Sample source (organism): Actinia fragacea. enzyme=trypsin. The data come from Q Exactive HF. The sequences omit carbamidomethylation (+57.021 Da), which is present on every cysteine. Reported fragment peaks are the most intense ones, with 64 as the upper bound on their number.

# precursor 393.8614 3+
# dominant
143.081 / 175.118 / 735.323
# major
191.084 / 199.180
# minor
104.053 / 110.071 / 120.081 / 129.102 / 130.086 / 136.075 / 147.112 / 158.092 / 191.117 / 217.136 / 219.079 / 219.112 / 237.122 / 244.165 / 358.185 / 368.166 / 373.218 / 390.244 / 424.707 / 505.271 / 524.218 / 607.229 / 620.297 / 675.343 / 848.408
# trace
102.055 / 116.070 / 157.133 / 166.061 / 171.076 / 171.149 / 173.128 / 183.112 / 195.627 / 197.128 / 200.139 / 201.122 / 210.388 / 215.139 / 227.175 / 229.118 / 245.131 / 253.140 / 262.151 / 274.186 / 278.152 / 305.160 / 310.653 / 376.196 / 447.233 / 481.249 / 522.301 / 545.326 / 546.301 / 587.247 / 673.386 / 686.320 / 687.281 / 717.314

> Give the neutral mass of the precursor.
It is 1178.562 Da, since (m/z − 1.00728) × 3 gives that value.

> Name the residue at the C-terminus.
K = lysine.

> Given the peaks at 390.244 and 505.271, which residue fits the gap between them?
Observed difference: 115.027. Matching residue: aspartate (D). Residue mass: 115.027.

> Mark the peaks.
147.11,y1
390.24,y3
195.63,y3^2+
505.27,y4
253.14,y4^2+
620.30,y5
310.65,y5^2+
735.32,y6
368.17,y6^2+
848.41,y7
424.71,y7^2+
481.25,y8^2+
219.08,b2
129.10,y1-H2O
130.09,y1-NH3
373.22,y3-NH3
717.31,y6-H2O
191.08,a2
104.05,imm. M

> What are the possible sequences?
SMLIDDDSRK, confident

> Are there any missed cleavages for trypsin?
1 skipped, after R9.

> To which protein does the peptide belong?
Band 4.1-like protein 1 isoform X1 (LOC116298809, A0A6P8IC53, Actinia tenebrosa), residues 352 to 361.

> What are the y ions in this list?
y1, y3, y4, y5, y6, y7 and y8.

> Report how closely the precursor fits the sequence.
From the calculated m/z, 393.8607, an error of +1.9 ppm follows.